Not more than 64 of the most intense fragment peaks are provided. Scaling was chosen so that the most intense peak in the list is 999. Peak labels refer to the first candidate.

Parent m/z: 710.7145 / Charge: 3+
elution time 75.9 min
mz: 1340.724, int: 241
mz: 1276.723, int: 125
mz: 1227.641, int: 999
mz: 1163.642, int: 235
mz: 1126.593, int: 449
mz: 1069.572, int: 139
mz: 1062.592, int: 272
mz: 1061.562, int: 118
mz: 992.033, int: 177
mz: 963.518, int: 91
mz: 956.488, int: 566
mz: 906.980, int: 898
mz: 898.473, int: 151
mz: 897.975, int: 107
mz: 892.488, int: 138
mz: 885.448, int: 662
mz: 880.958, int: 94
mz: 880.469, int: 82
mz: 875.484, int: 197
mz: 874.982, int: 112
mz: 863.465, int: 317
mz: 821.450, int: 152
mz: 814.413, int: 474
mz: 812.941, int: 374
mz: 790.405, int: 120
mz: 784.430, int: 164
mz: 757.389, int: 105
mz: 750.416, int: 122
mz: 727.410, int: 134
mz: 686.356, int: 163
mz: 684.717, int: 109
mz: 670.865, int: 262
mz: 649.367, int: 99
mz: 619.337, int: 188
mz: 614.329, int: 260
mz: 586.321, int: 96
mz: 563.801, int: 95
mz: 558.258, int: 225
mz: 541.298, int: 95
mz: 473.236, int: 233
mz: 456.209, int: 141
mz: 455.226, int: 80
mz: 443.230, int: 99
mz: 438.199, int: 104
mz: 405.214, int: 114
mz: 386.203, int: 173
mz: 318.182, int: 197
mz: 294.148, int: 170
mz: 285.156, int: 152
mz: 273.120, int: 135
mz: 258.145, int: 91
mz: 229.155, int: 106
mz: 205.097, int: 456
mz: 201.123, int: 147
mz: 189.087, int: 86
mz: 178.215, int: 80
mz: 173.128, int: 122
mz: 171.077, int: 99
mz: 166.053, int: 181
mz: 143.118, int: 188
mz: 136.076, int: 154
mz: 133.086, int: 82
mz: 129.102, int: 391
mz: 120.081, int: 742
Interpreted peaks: 166.053 y1, 294.148 y2, 558.258 y4, 686.356 y5, 757.389 y6, 814.413 y7, 885.448 y8, 443.230 y8++, 956.488 y9, 1069.572 y10, 1126.593 y11, 563.801 y11++, 1227.641 y12, 614.329 y12++, 1340.724 y13, 670.865 y13++, 727.410 y14++, 784.430 y15++, 812.941 y16++, 863.465 y17++, 906.980 y18++, 963.518 y19++, 992.033 y20++, 205.097 b2, 318.182 b3, 405.214 b4, 790.405 b8, 1061.562 b11, 750.416 y7-CH4SO, 821.450 y8-CH4SO, 892.488 y9-CH4SO, 1062.592 y11-CH4SO, 1163.642 y12-CH4SO, 1276.723 y13-CH4SO, 874.982 y18-CH4SO++, 897.975 y18-H2O++, 898.473 y18-NH3++, 171.077 int. ST-H2O, 173.128 int. IS-CO, 189.087 int. ST, 201.123 int. IS, 258.145 int. GIS, 273.120 int. TGN, 285.156 int. GNL, 386.203 int. TGNL, 120.081 Imm-F, 136.076 Imm-Y, 875.484 y18-CH4SO++ M+1
Shortlist:
1. FGISTGNLITGLAAGAKTYKM(+15.99) - 99%
PTMs: oxidation on M21
Calculated mass: 2129.1191 Da
Mass error: +1.2 ppm
Protein match: Carbamoyl-phosphate synthase [ammonia], mitochondrial (CPS1, P31327)
Species: Homo sapiens
Neutral mass: 2129.122 Da
Residues whose order the peaks leave open: T18-Y19

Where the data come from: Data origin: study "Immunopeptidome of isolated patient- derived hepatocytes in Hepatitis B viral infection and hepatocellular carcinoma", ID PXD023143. Sample source (organism): Homo sapiens. Conditions of this sample: extract: HLA-I bound peptides (immunoprecipitation). Enzyme field: none; sample not digested. Spectra from Orbitrap Fusion Lumos, fragmentation method HCD.